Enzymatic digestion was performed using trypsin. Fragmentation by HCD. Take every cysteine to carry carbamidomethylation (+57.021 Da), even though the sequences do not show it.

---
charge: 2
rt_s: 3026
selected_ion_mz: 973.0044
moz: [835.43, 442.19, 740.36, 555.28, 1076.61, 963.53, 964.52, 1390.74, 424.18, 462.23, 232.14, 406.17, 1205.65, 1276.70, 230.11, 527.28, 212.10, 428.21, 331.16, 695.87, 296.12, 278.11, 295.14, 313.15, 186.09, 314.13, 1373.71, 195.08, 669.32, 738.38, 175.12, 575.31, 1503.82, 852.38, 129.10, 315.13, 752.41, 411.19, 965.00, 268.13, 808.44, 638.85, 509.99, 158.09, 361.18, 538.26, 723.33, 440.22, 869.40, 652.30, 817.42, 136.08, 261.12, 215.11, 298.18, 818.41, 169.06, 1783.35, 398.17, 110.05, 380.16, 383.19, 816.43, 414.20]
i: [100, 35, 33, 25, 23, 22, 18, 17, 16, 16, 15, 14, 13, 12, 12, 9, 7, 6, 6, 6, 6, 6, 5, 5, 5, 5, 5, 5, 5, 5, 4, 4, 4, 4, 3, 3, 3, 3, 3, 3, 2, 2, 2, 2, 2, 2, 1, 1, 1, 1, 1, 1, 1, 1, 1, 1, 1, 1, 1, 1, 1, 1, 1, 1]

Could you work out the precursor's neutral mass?
1943.994 Da [(m/z − 1.00728) × 2].

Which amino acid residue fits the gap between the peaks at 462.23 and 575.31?
The peaks are 113.08 apart, matching leucine or isoleucine (L/I) with residue mass 113.08.

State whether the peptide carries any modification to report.
Yes, record cyclisation to pyroglutamate on the N-terminus.

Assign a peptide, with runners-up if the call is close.
[-17.0265]-QTTQINAELKPYITEGR
Certainty: 0.99

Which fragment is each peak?
175.12 (y1) | 232.14 (y2) | 361.18 (y3) | 462.23 (y4) | 575.31 (y5) | 738.38 (y6) | 835.43 (y7) | 963.53 (y8) | 1076.61 (y9) | 1205.65 (y10) | 1276.70 (y11) | 638.85 (y11^2) | 1390.74 (y12) | 695.87 (y12^2) | 1503.82 (y13) | 752.41 (y13^2) | 816.43 (y14^2) | 314.13 (b3) | 442.19 (b4) | 555.28 (b5) | 669.32 (b6) | 740.36 (b7) | 869.40 (b8) | 158.09 (y1-NH3) | 215.11 (y2-NH3) | 817.42 (y7-H2O) | 818.41 (y7-NH3) | 1373.71 (y12-NH3) | 195.08 (b2-H2O) | 296.12 (b3-H2O) | 424.18 (b4-H2O) | 652.30 (b6-NH3) | 723.33 (b7-NH3) | 852.38 (b8-NH3) | 414.20 (a4) | 527.28 (a5) | 186.09 (internal NA) | 212.10 (internal TQ-H2O) | 230.11 (internal TQ) | 261.12 (internal PY) | 313.15 (internal TTQ-H2O) | 315.13 (internal NAE) | 331.16 (internal TTQ) | 428.21 (internal INAE) | 136.08 (imm. Y)

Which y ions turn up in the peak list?
y1, y2, y3, y4, y5, y6, y7, y8, y9, y10, y11, y12, y13 and y14.

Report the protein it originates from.
Oxidoreductase NAD-binding domain-containing protein 1 (OXNAD1, Q96HP4), residues 248 to 264.

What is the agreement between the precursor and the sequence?
Calculation gives m/z 973.0049, hence an error of -0.5 ppm.

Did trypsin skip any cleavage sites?
None present.